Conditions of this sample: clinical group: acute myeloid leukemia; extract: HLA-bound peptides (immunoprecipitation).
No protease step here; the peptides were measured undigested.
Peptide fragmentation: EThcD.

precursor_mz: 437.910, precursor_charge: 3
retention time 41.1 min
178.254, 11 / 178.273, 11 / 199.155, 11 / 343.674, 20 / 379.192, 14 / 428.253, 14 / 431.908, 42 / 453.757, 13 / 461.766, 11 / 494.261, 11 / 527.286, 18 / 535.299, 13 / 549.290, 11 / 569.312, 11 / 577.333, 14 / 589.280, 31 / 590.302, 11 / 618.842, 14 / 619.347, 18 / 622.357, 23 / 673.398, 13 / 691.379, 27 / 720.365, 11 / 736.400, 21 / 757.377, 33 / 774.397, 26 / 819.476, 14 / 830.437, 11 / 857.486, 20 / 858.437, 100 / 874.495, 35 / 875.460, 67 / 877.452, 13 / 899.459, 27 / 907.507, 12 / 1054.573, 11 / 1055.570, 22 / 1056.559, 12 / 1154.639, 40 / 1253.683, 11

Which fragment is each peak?
461.766: y7++ | 535.299: y8++ +F | 577.333: z4 | 691.379: z5 +N | 819.476: z6 +K | 453.757: z7++ +S | 527.286: z8++ +F | 569.312: b9++ | 494.261: c4 | 622.357: c5 +K | 736.400: c6 +N | 899.459: c7 +Y | 1055.570: c8 +R | 1154.639: c9 +V | 431.908: precursor-H2O+++

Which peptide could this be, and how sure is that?
EIFSKNYRVR 0.99

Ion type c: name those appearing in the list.
c4, c5, c6, c7, c8 and c9.